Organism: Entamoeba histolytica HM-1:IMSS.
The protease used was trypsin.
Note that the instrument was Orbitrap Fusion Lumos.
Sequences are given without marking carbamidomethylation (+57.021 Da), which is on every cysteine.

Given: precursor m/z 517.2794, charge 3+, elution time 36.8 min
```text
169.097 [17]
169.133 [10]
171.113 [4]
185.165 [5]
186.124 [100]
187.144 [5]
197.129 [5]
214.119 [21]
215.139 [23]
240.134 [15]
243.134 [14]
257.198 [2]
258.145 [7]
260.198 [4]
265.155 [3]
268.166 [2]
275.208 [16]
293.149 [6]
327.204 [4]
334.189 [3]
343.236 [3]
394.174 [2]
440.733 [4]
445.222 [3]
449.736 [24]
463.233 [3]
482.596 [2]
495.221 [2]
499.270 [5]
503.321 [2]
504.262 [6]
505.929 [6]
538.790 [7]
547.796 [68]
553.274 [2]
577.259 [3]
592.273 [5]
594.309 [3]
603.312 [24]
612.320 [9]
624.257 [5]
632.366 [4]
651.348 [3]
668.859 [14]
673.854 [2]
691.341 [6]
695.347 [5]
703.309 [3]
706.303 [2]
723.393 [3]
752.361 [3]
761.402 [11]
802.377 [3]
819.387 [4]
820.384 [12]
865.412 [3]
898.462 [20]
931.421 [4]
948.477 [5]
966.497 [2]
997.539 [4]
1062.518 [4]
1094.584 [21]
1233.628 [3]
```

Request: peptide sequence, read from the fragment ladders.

Converting the precursor at m/z 517.2794 (3+) to neutral mass gives 1548.816 Da.

Here is the y series, read from the C-terminus and starting from water plus a proton (19.018):
y2 275.208: +256.190 = maybe K + K
y4 503.321: +228.113 = a gap (could be D + L/I, or E + V, or M + P, in either order)
y5 632.366: +129.045 = E
y6 761.402: +129.036 = E
y7 898.462: +137.060 = H
y8 997.539: +99.077 = V
y9 1094.584: +97.045 = P
Going from the last y ion to the whole peptide (MH+): 455.24 = a gap of unknown composition

b series | from N-terminus | start H+ (1.007):
b2 214.119: +213.112 = a gap (could be G + R, or N + V, in either order)
b3 327.204: +113.085 = L/I

From b 327.204, y 1094.584 and the neutral mass: 129.04 = E

Reading, N- to C-terminus: <gap 213.112>LEPVHEE<gap 228.113><gap 256.190> (unresolved stretches are given as masses). L stands for leucine or isoleucine, which have the same mass.

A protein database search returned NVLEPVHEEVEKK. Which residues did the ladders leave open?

NV weighs 213.111, for the gap of 213.112.
VE weighs 228.111, for the gap of 228.113.
KK weighs 256.190, for the gap of 256.190.
The whole peptide comes to 1548.815 Da, against 1548.816 measured.

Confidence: 0.99
Fragment assignments:
275.208  y2
503.321  y4
632.366  y5
761.402  y6
898.462  y7
449.736  y7^2
997.539  y8
499.270  y8^2
1094.584  y9
547.796  y9^2
612.320  y10^2
668.859  y11^2
214.119  b2
327.204  b3
257.198  y2-H2O
440.733  y7-H2O^2
538.790  y9-H2O^2
603.312  y10-H2O^2
186.124  a2
169.133  PV-CO internal
197.129  PV internal
215.139  LE-CO internal
240.134  EK-H2O internal
243.134  LE internal
258.145  EK internal
334.189  PVH internal
463.233  EPVH internal
495.221  VHEE internal
592.273  PVHEE internal
691.341  PVHEEV internal